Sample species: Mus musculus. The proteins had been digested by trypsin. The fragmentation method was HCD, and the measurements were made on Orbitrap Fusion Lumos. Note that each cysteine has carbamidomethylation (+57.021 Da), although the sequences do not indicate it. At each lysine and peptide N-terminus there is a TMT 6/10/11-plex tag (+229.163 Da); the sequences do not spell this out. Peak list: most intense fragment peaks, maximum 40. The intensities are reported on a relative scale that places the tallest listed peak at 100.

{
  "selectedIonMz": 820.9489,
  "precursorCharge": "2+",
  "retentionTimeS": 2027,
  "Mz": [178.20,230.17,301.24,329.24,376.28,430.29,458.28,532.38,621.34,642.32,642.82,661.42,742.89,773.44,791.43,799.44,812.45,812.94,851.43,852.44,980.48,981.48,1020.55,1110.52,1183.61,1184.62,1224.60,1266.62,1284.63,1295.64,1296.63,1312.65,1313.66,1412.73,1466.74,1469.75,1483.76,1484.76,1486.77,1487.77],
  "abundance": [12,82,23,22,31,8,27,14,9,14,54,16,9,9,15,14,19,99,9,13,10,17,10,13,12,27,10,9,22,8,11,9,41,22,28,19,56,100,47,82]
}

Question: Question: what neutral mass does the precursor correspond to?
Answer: Mass (neutral) 1639.883 Da, computed as (m/z − 1.00728) × 2.

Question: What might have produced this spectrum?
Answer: VEYTEEERK - firm

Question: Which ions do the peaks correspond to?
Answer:
| m/z | ion |
|---|---|
| 230.17 | tag ion |
| 301.24 | a1+ |
| 329.24 | b1+ |
| 376.28 | y1+ |
| 430.29 | a2+ |
| 458.28 | b2+ |
| 532.38 | y2+ |
| 621.34 | b3+ |
| 661.42 | y3+ |
| 773.44 | y4-NH3+ |
| 851.43 | b5+ |
| 980.48 | b6+ |
| 1020.55 | y6+ |
| 1183.61 | y7+ |
| 1295.64 | y8-NH3+ |
| 1312.65 | y8+ |

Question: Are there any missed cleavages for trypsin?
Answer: Total missed: 1 (after R8).